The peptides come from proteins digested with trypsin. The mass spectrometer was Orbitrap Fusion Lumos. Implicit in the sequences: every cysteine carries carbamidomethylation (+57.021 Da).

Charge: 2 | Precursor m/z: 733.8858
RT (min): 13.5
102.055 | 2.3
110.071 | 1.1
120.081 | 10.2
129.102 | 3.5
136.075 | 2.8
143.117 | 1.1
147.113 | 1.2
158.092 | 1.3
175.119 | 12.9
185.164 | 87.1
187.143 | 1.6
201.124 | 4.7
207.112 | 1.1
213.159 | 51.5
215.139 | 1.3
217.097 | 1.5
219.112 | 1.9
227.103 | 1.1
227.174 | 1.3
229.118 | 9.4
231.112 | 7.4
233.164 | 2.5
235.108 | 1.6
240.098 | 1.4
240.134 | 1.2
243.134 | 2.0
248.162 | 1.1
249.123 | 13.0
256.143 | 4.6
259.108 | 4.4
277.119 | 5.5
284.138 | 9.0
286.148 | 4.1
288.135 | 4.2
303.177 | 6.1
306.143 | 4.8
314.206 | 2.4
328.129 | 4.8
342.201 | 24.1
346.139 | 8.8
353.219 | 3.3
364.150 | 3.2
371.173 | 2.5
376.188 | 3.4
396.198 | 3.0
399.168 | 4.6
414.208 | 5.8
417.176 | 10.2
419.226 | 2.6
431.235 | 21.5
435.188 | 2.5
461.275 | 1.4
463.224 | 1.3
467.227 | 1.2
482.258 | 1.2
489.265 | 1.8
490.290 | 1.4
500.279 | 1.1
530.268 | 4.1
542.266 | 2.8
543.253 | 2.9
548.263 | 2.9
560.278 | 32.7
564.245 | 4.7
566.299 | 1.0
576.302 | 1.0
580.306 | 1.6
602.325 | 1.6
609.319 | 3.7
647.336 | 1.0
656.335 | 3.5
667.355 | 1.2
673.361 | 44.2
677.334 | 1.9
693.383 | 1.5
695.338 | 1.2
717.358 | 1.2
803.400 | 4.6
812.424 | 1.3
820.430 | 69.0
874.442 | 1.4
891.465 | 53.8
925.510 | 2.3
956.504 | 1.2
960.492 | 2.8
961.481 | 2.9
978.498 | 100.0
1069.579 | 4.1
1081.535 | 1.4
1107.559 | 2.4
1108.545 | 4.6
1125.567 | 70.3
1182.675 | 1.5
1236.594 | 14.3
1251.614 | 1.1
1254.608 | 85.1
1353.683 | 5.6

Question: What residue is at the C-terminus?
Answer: Arginine, i.e. R.

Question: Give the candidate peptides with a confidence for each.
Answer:
1) LVEFSAFLEQQR (prob. 99%)

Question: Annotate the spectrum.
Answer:
978.50	y8
185.16	a2
1254.61	y10
1125.57	y9
820.43	y6
891.47	y7
213.16	b2
673.36	y5
560.28	y4
342.20	b3
431.24	y3
1236.59	y10-H2O
249.12	internal EF-CO
175.12	y1
120.08	imm F
229.12	internal VE
346.14	internal EFS-H2O
303.18	y2
414.21	y3-NH3
1353.68	y11
277.12	internal EF
306.14	internal FSA
201.12	internal VE-CO
803.40	y6-NH3
1108.55	y9-NH3
259.11	internal EF-H2O
288.14	internal FSA-H2O
286.15	y2-NH3
656.34	y5-NH3
376.19	internal VEF
364.15	internal EFS
543.25	y4-NH3
960.49	y8-H2O
542.27	y4-H2O
419.23	internal SAFL
435.19	internal EFSA
1107.56	y9-H2O
314.21	a3
102.06	imm E
243.13	internal LE
219.11	internal AF
489.27	b4
235.11	internal FS
217.10	internal FS-H2O
461.28	a4
874.44	y7-NH3
215.14	internal LE-CO
158.09	y1-NH3
207.11	internal FS-CO
647.34	b6
576.30	b5

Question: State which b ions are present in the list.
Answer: b2, b3, b4, b5 and b6.

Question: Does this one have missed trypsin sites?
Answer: None present.

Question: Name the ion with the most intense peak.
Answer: The ion y8 accounts for m/z 978.498: the last 8 residues (SAFLEQQR), charge 1+.